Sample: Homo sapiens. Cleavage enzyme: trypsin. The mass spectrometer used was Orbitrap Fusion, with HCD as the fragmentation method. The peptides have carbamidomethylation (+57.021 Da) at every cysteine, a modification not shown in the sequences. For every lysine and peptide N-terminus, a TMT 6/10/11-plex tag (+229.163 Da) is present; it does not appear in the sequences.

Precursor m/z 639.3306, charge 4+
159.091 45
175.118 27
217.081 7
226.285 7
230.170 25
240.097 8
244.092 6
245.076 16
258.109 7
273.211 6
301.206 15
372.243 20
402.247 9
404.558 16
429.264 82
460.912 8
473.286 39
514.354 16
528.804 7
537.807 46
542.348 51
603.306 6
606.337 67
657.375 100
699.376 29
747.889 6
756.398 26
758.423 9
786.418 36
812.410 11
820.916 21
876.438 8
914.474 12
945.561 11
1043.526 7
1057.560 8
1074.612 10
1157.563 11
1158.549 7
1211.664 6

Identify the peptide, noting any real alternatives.
AAGIDEQENWHEGKENIR
Confidence: 0.99

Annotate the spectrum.
159.091 = immonium W, 175.118 = y(1), 217.081 = int. DE-CO, 230.170 = cleaved tag, 240.097 = int. EQ-H2O, 244.092 = int. EN, 245.076 = int. DE, 258.109 = int. EQ, 273.211 = a(1), 301.206 = b(1), 372.243 = b(2), 402.247 = y(3), 404.558 = y(8)^3, 429.264 = b(3), 473.286 = y(6)^2, 514.354 = a(4), 528.804 = y(7)-H2O^2, 537.807 = y(7)^2, 542.348 = b(4), 606.337 = y(8)^2, 657.375 = b(5), 699.376 = y(9)^2, 747.889 = y(10)-NH3^2, 756.398 = y(10)^2, 758.423 = a(6), 786.418 = b(6), 812.410 = y(11)-NH3^2, 820.916 = y(11)^2, 876.438 = y(12)-NH3^2, 914.474 = b(7), 945.561 = y(6), 1043.526 = b(8), 1074.612 = y(7), 1157.563 = b(9), 1211.664 = y(8)

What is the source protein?
Cytosol aminopeptidase (LAP3, P28838), residues 105 to 122.

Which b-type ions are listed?
b1, b2, b3, b4, b5, b6, b7, b8 and b9.

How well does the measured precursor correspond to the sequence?
Calc. m/z 639.3317, error -1.7 ppm.